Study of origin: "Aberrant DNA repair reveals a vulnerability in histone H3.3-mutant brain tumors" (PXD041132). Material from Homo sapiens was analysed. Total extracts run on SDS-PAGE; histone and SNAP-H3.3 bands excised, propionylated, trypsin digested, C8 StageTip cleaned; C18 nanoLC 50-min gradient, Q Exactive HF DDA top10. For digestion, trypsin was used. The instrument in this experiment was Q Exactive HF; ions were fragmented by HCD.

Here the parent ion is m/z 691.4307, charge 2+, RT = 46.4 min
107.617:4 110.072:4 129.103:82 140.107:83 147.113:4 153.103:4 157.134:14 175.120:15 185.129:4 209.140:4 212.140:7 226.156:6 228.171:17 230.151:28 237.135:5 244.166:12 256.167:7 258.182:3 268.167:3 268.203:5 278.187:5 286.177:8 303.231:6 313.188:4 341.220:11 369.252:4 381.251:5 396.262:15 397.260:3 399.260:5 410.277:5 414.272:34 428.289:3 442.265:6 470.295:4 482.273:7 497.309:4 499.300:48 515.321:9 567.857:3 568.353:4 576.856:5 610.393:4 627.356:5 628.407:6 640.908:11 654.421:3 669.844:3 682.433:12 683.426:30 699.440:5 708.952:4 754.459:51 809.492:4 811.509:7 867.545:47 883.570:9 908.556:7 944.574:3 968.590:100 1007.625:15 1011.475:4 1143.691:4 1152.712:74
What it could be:
- TKK[Propionyl]TLAK[Propionyl]PNIR, probable, 90%
Theoretical neutral mass: 1380.8453 Da
Explained intensity: 67%
Bond coverage: 8 of 10
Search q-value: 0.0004
Fragment ions:
ion	m/z
int LA-CO	157.134
y1	175.120
int LA	185.129
b2-H2O	212.140
int AK[Propionyl]-CO	228.171
b2	230.151
int AK[Propionyl]	256.167
int K[Propionyl]T-CO	258.182
int K[Propionyl]T-H2O	268.167
int K[Propionyl]T	286.177
b6-H2O(2+)	341.220
int LAK[Propionyl]	369.252
int K[Propionyl]TL-H2O	381.251
b3-H2O	396.262
int K[Propionyl]TL	399.260
b3	414.272
int K[Propionyl]TLA	470.295
y4-NH3	482.273
b4-H2O	497.309
y4	499.300
b4	515.321
y9-H2O(2+)	567.857
y9-NH3(2+)	568.353
y9(2+)	576.856
b5-H2O	610.393
b5	628.407
y10(2+)	640.908
precursor-H2O(2+)	682.433
y5	683.426
b6	699.440
y6	754.459
y7	867.545
b7	883.570
y8	968.590
y9	1152.712